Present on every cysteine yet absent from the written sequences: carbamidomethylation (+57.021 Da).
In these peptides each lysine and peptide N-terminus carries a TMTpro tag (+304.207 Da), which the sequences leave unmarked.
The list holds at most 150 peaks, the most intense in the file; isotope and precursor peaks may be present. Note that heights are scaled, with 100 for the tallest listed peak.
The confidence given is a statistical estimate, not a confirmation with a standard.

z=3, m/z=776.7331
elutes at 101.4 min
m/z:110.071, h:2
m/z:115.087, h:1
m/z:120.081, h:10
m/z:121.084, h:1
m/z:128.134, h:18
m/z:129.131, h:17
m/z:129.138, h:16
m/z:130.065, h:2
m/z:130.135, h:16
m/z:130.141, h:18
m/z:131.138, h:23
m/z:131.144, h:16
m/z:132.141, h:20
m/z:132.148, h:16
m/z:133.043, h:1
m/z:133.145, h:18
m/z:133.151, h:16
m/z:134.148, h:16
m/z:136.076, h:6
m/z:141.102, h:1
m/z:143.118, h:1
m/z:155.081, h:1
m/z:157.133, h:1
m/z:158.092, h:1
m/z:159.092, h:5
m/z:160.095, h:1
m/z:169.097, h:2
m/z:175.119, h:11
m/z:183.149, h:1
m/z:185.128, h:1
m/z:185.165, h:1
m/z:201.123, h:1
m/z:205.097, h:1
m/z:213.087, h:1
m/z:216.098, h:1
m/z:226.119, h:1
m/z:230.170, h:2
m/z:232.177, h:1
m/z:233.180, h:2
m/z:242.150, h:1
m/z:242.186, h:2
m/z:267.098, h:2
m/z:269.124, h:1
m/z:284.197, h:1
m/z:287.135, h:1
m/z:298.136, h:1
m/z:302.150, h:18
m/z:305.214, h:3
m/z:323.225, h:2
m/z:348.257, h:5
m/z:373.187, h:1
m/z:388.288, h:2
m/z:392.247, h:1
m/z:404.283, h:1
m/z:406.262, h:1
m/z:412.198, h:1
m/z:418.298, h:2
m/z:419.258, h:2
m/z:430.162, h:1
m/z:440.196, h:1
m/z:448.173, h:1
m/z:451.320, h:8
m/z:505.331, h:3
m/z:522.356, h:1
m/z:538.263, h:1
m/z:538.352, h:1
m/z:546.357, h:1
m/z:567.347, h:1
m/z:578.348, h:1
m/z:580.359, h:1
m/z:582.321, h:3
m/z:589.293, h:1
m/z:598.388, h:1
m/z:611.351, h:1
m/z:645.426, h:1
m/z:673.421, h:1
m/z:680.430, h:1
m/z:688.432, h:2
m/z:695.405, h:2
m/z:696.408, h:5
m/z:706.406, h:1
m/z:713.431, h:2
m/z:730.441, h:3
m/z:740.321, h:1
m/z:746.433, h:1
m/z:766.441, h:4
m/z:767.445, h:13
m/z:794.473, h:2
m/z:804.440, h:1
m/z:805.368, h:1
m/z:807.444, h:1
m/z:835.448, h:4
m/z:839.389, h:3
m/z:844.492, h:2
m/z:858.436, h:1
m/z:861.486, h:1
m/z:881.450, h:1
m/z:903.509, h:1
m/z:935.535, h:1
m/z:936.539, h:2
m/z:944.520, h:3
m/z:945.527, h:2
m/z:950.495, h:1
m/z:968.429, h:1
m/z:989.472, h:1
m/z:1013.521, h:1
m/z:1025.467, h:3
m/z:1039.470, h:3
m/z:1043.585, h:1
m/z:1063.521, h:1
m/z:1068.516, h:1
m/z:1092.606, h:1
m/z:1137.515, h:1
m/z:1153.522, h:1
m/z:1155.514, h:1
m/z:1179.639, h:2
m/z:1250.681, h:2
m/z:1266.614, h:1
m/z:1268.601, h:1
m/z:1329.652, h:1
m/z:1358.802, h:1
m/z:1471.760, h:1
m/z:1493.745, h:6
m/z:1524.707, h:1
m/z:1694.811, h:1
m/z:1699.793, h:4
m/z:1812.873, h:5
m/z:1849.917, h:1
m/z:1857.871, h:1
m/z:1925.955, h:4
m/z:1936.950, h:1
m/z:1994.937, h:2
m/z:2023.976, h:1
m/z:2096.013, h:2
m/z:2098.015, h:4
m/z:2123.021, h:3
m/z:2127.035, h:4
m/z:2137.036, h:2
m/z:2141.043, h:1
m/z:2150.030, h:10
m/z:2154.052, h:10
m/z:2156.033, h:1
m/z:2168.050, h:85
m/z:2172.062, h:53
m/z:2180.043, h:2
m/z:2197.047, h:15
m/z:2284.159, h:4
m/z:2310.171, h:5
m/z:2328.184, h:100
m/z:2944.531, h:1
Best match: SSVQEFMTFTSQLIVER, carrying a sodium ion in place of a proton (+21.982 Da) at an undetermined site 0.40
Observed mass: 2327.177 Da
Matched peaks:
175.119: y1
844.492: y7
1092.606: y9
1471.760: y12
1849.917: y15
1936.950: y16
392.247: b1
578.348: b3
706.406: b4
1699.793: b12
1812.873: b13
1925.955: b14
2154.052: b16
158.092: y1-NH3
287.135: y2-NH3
2137.036: b16-NH3
2328.184: p
120.081: imm F
305.214: intact tag
128.134: reporter ion
129.131: reporter ion
129.138: reporter ion
130.135: reporter ion
130.141: reporter ion
131.138: reporter ion
131.144: reporter ion
132.141: reporter ion
132.148: reporter ion
133.145: reporter ion
133.151: reporter ion
134.148: reporter ion
121.084: imm F isotope

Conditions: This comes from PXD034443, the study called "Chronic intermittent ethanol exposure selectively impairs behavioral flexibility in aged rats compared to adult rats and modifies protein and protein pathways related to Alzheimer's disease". Species: Rattus norvegicus. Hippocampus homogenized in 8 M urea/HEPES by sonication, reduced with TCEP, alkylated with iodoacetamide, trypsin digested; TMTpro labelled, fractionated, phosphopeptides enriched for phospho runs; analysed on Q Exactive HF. Conditions of this sample: material: hippocampus; time: aged (70 weeks old at start); tmt mix: ethanol gavage and water gavage rats; fraction: 14. The peptides come from proteins digested with trypsin. The instrument in this experiment was Q Exactive HF.